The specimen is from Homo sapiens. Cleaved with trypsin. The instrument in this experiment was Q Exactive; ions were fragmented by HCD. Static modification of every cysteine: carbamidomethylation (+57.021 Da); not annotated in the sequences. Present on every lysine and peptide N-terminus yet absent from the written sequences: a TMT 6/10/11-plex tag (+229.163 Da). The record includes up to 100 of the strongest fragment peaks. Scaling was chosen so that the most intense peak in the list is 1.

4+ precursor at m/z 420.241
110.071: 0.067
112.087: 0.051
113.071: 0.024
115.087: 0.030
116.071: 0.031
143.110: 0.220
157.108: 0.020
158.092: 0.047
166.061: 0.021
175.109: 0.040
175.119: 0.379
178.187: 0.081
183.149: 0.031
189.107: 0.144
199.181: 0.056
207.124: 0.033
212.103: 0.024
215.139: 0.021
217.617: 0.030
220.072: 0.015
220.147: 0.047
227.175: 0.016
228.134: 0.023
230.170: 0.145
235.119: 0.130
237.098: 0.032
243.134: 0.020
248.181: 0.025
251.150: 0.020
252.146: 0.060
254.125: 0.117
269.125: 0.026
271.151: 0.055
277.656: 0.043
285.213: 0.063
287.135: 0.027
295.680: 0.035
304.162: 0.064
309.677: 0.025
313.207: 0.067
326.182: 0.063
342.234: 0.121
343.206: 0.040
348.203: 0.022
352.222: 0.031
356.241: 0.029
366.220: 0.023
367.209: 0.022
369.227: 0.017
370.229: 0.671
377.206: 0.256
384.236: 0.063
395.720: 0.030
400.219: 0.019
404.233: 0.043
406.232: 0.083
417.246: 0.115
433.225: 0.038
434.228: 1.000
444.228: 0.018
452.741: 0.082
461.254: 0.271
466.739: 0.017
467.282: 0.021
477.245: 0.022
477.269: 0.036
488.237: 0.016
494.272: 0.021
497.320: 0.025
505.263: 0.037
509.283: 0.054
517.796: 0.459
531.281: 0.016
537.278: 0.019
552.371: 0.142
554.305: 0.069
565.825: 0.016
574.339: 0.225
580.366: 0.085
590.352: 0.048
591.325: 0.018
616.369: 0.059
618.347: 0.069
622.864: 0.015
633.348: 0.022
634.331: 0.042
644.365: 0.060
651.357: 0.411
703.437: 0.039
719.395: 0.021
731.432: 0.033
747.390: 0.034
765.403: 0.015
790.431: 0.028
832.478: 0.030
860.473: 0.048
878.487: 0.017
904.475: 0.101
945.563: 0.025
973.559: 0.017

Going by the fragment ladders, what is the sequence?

Precursor (4+) at m/z 420.241: neutral mass 1676.935 Da.

y ions in order from the C-terminus, measured from water plus a proton (19.018):
y1 175.119: +156.101 = R
y2 304.162: +129.043 = E
y3 417.246: +113.084 = L/I
y4 554.305: +137.059 = H
y5 651.357: +97.052 = P
What remains between the final y ion and the whole peptide (MH+)? 1026.59 = an unread stretch

The b ladder begins at 1.007 (a proton) and is read from the N-terminus:
b1 377.206: +376.199 = M(+15.99) with the terminal +229.16
b2 434.228: +57.022 = G
b3 531.281: +97.053 = P
b4 644.365: +113.084 = L/I

b 644.365 plus y 651.357 differs from the neutral mass plus two protons by 383.23 = an unread stretch

Reading, N- to C-terminus: M[+15.9949]GPL[gap 383.23]PHLER (unresolved stretches are given as masses). Read L as L or I.

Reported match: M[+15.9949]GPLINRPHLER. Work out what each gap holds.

383.23 = INR (calculated 383.228)
Calculated mass 1676.935 Da; observed 1676.935 Da.

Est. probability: 0.99
Peak labels:
- H immonium, 110.07
- R-NH3 immonium, 112.09
- y1-H2O, 157.11
- y1-NH3, 158.09
- y1, 175.12
- LI-CO internal, 199.18
- PH-CO internal, 207.12
- LE-CO internal, 215.14
- LI internal, 227.18
- IN internal, 228.13
- intact tag, 230.17
- PH internal, 235.12
- LE internal, 243.13
- HL internal, 251.15
- NR internal, 271.15
- y4²⁺, 277.66
- y2-NH3, 287.14
- y2, 304.16
- y5²⁺, 326.18
- PHL internal, 348.20
- b2-CH4SO, 370.23
- b1, 377.21
- INR internal, 384.24
- y6-NH3²⁺, 395.72
- y3-NH3, 400.22
- y6²⁺, 404.23
- a2, 406.23
- y3, 417.25
- b2, 434.23
- y7-NH3²⁺, 452.74
- y7²⁺, 461.25
- b3-CH4SO, 467.28
- PHLE internal, 477.25
- LINR internal, 497.32
- NRPH internal, 505.26
- y8-NH3²⁺, 509.28
- y8²⁺, 517.80
- b3, 531.28
- y4-NH3, 537.28
- y4, 554.31
- y9-NH3²⁺, 565.83
- y9²⁺, 574.34
- b4-CH4SO, 580.37
- a4, 616.37
- y10²⁺, 622.86
- y5-H2O, 633.35
- y5-NH3, 634.33
- b4, 644.37
- y5, 651.36
- y6-NH3, 790.43
- y7-NH3, 904.48